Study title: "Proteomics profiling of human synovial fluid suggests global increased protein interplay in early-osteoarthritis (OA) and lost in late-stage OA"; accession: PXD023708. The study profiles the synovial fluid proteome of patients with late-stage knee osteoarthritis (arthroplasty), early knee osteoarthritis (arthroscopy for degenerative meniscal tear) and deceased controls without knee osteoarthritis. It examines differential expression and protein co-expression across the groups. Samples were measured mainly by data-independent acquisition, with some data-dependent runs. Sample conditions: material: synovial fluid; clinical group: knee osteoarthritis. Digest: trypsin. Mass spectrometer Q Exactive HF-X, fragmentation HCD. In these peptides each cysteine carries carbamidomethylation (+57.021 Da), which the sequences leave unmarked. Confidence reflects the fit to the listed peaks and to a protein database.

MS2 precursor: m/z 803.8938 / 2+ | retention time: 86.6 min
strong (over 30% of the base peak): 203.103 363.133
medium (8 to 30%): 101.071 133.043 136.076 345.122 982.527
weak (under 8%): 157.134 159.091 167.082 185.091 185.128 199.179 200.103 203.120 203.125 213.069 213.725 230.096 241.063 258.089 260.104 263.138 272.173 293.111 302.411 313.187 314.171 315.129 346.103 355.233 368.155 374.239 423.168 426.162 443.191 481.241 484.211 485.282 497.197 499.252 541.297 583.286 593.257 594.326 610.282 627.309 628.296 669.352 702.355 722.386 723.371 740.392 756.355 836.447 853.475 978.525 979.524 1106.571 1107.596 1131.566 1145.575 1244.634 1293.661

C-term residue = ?
Serine (S)

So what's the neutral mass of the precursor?
Neutral mass: 1605.773 Da; formula: (m/z − 1.00728) × 2.

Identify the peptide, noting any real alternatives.
LLQEGQALEYVCPS (prob. 0.99)

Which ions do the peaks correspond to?
203.103: y2; 363.133: y3; 355.233: b3; 541.297: b5; 669.352: b6; 740.392: b7; 853.475: b8; 982.527: b9; 1145.575: b10; 185.091: y2-H2O; 345.122: y3-H2O; 722.386: b7-H2O; 723.371: b7-NH3; 836.447: b8-NH3; 199.179: a2; 157.134: int(AL-CO); 185.128: int(AL); 200.103: int(QA); 230.096: int(CP-CO); 258.089: int(CP); 260.104: int(VC); 263.138: int(YV); 293.111: int(EY); 313.187: int(QAL); 314.171: int(ALE); 315.129: int(QEG); 423.168: int(YVC); 443.191: int(QEGQ); 101.071: imm Q; 133.043: imm C(cam); 136.076: imm Y

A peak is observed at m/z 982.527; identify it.
Peak at m/z 982.527, assigned b9: the first 9 residues (LLQEGQALE), charge 1+.

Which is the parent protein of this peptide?
Complement factor B (CFB, P00751), residues 51 to 64.

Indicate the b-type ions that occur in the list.
b3, b5, b6, b7, b8, b9 and b10.